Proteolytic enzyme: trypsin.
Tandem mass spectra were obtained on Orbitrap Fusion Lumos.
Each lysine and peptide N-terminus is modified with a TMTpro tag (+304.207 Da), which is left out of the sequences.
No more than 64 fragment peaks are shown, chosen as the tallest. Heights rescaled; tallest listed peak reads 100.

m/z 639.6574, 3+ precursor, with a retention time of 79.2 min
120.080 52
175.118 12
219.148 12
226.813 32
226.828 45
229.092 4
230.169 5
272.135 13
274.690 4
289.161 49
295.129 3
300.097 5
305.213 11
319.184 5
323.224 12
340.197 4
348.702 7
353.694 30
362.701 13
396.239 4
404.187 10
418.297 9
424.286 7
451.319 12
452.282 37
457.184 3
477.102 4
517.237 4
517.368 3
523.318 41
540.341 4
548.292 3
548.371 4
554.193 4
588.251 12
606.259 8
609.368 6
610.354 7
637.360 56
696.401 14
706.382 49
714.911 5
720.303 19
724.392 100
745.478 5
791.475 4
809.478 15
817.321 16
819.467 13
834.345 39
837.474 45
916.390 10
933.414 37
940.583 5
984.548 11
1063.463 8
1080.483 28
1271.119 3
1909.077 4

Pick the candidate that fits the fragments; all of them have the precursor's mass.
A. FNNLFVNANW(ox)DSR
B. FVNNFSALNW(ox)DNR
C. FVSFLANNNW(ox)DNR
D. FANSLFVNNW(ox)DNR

Chosen: D (FANSLFVNNW(ox)DNR).

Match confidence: good
What each peak is:
m/z 724.392: b4
m/z 637.360: b3
m/z 120.080: imm F
m/z 289.161: y2
m/z 706.382: b4-H2O
m/z 837.474: b5
m/z 523.318: b2
m/z 834.345: y6
m/z 933.414: y7
m/z 452.282: b1
m/z 1080.483: y8
m/z 720.303: y5
m/z 817.321: y6-NH3
m/z 809.478: a5
m/z 696.401: a4
m/z 272.135: y2-NH3
m/z 819.467: b5-H2O
m/z 588.251: y4-H2O
m/z 175.118: y1
m/z 984.548: b6
m/z 305.213: intact tag
m/z 916.390: y7-NH3
m/z 404.187: y3
m/z 606.259: y4
m/z 1063.463: y8-NH3
m/z 424.286: a1
m/z 609.368: a3
m/z 229.092: int(NN)